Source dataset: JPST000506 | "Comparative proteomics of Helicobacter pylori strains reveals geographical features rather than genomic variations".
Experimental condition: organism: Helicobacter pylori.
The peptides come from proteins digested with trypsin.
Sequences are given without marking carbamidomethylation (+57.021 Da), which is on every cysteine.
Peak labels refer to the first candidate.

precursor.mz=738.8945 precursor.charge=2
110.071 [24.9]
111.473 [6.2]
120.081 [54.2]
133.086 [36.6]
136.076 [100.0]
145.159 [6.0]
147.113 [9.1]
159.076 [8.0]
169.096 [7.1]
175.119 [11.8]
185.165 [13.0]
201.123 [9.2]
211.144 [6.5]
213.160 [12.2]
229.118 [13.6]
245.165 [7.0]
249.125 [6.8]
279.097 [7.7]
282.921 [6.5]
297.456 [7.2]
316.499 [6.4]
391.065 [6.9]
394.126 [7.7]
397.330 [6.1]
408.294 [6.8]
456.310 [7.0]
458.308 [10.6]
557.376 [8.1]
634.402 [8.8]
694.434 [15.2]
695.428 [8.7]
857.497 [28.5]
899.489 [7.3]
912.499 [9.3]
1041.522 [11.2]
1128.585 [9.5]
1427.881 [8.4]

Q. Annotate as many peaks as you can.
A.
175.119,y(1) +R
458.308,y(4) +LIG
557.376,y(5) +V
694.434,y(6) +H
857.497,y(7) +Y
229.118,b(2) +ID
201.123,a(2)
185.165,internal-VL-28
213.160,internal-VL
279.097,internal-DY
394.126,internal-DYD
110.071,immonium H
136.076,immonium Y
695.428,y(6) isotope

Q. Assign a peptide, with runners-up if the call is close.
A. IDYDIYHVLIGR
Assignment confidence: firm, 99%

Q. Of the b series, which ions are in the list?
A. b2.

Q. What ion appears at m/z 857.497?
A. The annotation at m/z 857.497 is y(7), which stands for the last 7 residues (YHVLIGR), charge 1+.

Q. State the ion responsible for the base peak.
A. That's immonium Y at m/z 136.076, in other words the immonium ion of tyrosine.